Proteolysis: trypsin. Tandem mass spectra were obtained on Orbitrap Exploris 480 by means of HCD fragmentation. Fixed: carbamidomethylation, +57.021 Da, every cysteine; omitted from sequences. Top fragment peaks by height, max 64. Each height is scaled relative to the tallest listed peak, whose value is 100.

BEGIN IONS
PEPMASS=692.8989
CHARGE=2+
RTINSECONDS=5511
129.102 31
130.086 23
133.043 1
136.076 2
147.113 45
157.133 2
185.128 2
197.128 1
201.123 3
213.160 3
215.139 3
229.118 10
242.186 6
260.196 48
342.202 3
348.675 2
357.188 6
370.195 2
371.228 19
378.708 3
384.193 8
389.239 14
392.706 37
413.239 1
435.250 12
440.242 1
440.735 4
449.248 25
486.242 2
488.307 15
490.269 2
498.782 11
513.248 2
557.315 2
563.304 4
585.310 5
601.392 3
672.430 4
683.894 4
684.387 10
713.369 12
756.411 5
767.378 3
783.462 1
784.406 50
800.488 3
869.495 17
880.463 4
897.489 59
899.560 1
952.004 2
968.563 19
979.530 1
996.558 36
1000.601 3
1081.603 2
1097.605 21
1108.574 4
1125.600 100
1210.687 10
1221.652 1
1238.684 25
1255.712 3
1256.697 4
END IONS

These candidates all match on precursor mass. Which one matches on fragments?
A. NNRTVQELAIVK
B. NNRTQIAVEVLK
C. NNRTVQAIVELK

Result: C, NNRTVQAIVELK.

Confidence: very high
Assignments: 1125.600 b10; 897.489 b8; 784.406 b7; 260.196 y2; 147.113 y1; 392.706 b7^2; 996.558 b9; 129.102 y1-H2O; 449.248 b8^2; 1238.684 b11; 130.086 y1-NH3; 1097.605 a10; 371.228 y3-H2O; 968.563 a9; 869.495 a8; 488.307 y4; 389.239 y3; 713.369 b6; 498.782 b9^2; 684.387 parent-NH3^2; 1210.687 a11; 229.118 internal-VE; 384.193 b7-NH3^2; 357.188 b6^2; 242.186 y2-H2O; 585.310 b5; 756.411 a7; 683.894 parent-H2O^2; 440.735 b8-NH3^2; 672.430 y6; 1108.574 b10-NH3; 563.304 b10^2; 880.463 b8-NH3; 1000.601 y9; 767.378 b7-NH3; 342.202 internal-IVE; 601.392 y5; 213.160 internal-IV; 201.123 internal-TV; 800.488 y7; 490.269 b9-NH3^2; 157.133 internal-AI-CO; 348.675 b6-NH3^2; 185.128 internal-AI; 486.242 b4; 557.315 a5; 440.242 b8-H2O^2; 1221.652 b11-NH3; 899.560 y8; 979.530 b9-NH3; 413.239 internal-AIVE; 783.462 y7-NH3